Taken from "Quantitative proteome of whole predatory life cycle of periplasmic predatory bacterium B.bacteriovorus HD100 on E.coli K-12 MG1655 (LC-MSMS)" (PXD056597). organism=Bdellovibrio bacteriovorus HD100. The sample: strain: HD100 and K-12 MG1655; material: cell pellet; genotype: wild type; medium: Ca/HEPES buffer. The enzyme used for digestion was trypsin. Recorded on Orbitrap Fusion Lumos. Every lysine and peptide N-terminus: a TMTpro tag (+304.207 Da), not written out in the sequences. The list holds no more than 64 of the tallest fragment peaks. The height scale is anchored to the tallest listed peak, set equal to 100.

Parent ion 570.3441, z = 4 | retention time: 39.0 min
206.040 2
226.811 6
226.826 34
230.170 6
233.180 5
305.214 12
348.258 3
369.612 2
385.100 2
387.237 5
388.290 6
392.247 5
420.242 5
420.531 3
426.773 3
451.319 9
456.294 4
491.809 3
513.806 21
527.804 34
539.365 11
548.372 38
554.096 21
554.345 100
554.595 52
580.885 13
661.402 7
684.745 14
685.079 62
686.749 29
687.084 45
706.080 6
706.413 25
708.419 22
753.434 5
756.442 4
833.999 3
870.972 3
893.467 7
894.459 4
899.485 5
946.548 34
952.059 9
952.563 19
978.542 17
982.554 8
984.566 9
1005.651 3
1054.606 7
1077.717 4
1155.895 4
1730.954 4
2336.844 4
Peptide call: DKSDM[+15.9949]PKPK
Conf.: 0.99
Modified residues: oxidation on M5
Formula: C76[13C]28H176N16[15N]8O28S
Theoretical neutral mass: 2277.3509 Da
Precursor error: -1.6 ppm
Protein match: PilZ domain-containing protein (Bd0378, Q6MQT2)
Order not fixed by the main ion series: S3-D4, P6-K7
Peak identities:
451.319 → y1 +K
548.372 → y2 +P
1077.717 → y4 +PK
539.365 → y4++
420.242 → b1 +D
426.773 → b2++ +K
1054.606 → b4 +SD
527.804 → b4++
661.402 → y6-H2O++
392.247 → a1
554.345 → prec-CH4SO++++
305.214 → cleaved tag
554.595 → prec-CH4SO++++ 13C